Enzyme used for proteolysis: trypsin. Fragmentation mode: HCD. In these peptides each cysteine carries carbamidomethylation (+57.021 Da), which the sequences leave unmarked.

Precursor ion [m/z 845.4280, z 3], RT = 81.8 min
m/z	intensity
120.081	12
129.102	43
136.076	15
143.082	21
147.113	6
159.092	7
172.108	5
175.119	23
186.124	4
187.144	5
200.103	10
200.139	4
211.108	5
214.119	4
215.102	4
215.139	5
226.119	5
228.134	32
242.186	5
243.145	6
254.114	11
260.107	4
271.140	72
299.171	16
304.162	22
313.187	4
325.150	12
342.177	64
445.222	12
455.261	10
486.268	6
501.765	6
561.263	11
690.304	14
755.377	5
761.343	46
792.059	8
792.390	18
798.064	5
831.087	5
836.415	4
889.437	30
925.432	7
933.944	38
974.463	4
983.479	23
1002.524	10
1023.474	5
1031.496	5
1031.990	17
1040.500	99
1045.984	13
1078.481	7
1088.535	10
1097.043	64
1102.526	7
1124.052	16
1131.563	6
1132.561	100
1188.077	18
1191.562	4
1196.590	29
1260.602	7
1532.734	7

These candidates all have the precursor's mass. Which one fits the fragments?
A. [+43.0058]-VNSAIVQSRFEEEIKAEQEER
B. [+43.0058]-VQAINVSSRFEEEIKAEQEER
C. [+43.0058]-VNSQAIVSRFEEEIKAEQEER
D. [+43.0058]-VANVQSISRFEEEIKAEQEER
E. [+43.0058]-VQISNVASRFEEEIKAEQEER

[+43.0058]-VQAINVSSRFEEEIKAEQEER, listed as B. Matched b and y ions per candidate: 14 for A, 22 for B, 14 for C, 15 for D and 16 for E.

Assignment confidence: very likely, 90%
Fragment annotation: 175.12 [y1], 304.16 [y2], 561.26 [y4], 690.30 [y5], 761.34 [y6], 889.44 [y7], 445.22 [y7(2+)], 1002.52 [y8], 501.77 [y8(2+)], 1131.56 [y9], 1260.60 [y10], 933.94 [y15(2+)], 983.48 [y16(2+)], 1040.50 [y17(2+)], 1097.04 [y18(2+)], 1132.56 [y19(2+)], 755.38 [y19(3+)], 1196.59 [y20(2+)], 798.06 [y20(3+)], 143.08 [b1], 271.14 [b2], 342.18 [b3], 455.26 [b4], 1532.73 [b13], 925.43 [y15-NH3(2+)], 1031.50 [y17-H2O(2+)], 1031.99 [y17-NH3(2+)], 1088.54 [y18-NH3(2+)], 1124.05 [y19-NH3(2+)], 1188.08 [y20-NH3(2+)], 254.11 [b2-NH3], 325.15 [b3-NH3], 243.15 [a2], 172.11 [internal QA-CO], 186.12 [internal NV-CO], 200.10 [internal QA], 200.14 [internal KA], 214.12 [internal NV], 228.13 [internal IN], 242.19 [internal IK], 299.17 [internal AIN], 313.19 [internal QAI], 120.08 [imm. F]